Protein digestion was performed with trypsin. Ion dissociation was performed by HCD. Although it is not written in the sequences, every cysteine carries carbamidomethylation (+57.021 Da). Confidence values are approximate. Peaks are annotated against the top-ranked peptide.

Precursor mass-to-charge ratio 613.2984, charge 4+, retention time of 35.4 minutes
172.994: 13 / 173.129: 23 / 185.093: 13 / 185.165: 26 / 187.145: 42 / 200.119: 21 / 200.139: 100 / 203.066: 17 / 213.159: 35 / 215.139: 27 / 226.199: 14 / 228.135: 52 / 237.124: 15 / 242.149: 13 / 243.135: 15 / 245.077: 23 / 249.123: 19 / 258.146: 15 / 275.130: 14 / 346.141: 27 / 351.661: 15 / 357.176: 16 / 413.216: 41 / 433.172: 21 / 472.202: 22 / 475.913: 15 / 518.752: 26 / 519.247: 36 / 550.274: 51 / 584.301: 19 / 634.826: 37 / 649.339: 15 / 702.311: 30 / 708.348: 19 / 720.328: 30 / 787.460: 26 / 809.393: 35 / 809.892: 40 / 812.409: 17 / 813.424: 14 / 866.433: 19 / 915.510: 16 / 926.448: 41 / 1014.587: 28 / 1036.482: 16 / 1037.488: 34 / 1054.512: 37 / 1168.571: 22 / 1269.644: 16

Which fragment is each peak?
y3 at 413.216; y4 at 550.274; y5 at 649.339; y6 at 812.409; y7 at 926.448; y8 at 1054.512; y9 2+ at 584.301; y10 2+ at 634.826; y11 2+ at 708.348; y13 2+ at 809.393; y19 2+ at 1168.571; b2 at 228.135; b3 at 357.176; b4 at 472.202; b6 at 720.328; y2-H2O at 258.146; y8-H2O at 1036.482; y8-NH3 at 1037.488; y8-H2O 2+ at 518.752; y8-NH3 2+ at 519.247; b6-H2O at 702.311; a2 at 200.139; TI-CO internal at 187.145; SD internal at 203.066; TI internal at 215.139; IQ internal at 242.149; IE internal at 243.135; ED internal at 245.077; FT internal at 249.123; y13 2+ iso1 at 809.892

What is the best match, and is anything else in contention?
NIEDFTISDFTIQNYVHHEK
Confidence in the match: firm, 99%

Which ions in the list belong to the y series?
y3, y4, y5, y6, y7, y8, y9, y10, y11, y13 and y19.